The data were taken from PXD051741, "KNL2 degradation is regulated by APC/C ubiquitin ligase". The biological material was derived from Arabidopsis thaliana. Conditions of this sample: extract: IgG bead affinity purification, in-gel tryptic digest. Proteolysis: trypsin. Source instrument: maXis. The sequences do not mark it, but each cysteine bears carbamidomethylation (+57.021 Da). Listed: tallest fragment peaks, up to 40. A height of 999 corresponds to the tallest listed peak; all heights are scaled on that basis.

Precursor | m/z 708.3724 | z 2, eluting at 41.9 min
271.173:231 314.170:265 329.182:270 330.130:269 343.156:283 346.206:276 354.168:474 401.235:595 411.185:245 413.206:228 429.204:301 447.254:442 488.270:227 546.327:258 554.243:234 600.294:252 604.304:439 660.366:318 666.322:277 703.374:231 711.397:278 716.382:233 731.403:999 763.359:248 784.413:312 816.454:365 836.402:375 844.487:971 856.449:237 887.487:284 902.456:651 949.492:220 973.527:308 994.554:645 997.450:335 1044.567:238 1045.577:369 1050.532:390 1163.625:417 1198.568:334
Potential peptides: {"ELEAELANVTAGAK": 0.99}
Modifications: none
Explained intensity: 37%
Bond coverage: 8 of 13
Stretches of unproven order: E1-E3, A11-K14
Marked peaks:
internal LEA	314.170
y4-NH3	329.182
internal EAE	330.130
y4	346.206
b3-H2O	354.168
y5	447.254
y6	546.327
b5-H2O	554.243
y7	660.366
y8	731.403
y9	844.487
y10	973.527
y11	1044.567